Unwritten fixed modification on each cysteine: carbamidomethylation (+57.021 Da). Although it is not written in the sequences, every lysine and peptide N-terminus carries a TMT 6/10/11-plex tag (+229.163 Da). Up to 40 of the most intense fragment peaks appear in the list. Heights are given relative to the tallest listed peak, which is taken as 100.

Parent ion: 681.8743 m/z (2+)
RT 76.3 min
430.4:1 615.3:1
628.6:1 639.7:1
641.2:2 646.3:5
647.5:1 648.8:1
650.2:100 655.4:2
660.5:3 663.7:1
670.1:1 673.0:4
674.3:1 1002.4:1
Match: AELM[Oxidation]QALWR, fairly high
Molecular formula: C58[13C]4H100N15[15N]O16S
Calculated mass: 1361.7328 Da
Precursor mass error: +0.9 ppm
Intensity explained: 0%
Backbone bonds with an ion: 0 of 8
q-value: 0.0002
Protein match: Transformation/transcription domain-associated protein (TRRAP, Q9Y4A5)
Protein's organism: Homo sapiens
Measured neutral mass: 1361.734 Da
Order not shown by the fragments: A1-R9
Fragment annotation: nothing assigned

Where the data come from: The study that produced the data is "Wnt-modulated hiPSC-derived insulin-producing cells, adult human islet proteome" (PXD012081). The sample was obtained from Homo sapiens. Peptides were produced with trypsin as the protease. MS2 spectra: CID, acquired on Orbitrap Fusion. The fragment scans are low resolution (about ±0.5 m/z).